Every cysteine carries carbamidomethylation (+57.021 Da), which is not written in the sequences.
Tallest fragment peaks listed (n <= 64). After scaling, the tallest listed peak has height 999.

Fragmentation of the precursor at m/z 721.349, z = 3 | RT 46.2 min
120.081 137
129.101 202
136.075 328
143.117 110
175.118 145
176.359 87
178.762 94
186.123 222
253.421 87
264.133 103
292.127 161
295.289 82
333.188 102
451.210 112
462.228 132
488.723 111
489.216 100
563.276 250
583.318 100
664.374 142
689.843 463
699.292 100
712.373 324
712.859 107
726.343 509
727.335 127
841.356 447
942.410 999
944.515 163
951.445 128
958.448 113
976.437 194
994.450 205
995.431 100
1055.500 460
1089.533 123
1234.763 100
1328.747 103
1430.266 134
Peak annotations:
m/z 175.12: y1+
m/z 333.19: y3+
m/z 462.23: y4+
m/z 563.28: y5+
m/z 726.34: y6+
m/z 841.36: y7+
m/z 942.41: y8+
m/z 1055.50: y9+
m/z 292.13: b2+
m/z 994.45: b10+
m/z 976.44: b10-H2O+
m/z 1089.53: b11-H2O+
m/z 264.13: a2+
m/z 136.08: Imm-Y
Assignment: QYIDGTATSGLLTDYTESAR (prob. 99%)
Molecular formula: C92H144N24O36 | Calculated monoisotopic mass: 2161.0175 Da | Protein match: Cell division cycle 5-like protein (cdc-5l, G5EFC4) | Neutral mass: 2161.025 Da

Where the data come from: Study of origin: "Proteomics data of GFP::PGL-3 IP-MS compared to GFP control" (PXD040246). organism=Caenorhabditis elegans. Proteins were subjected to digestion with trypsin. The instrument in this experiment was Orbitrap Exploris 480; ions were fragmented by HCD.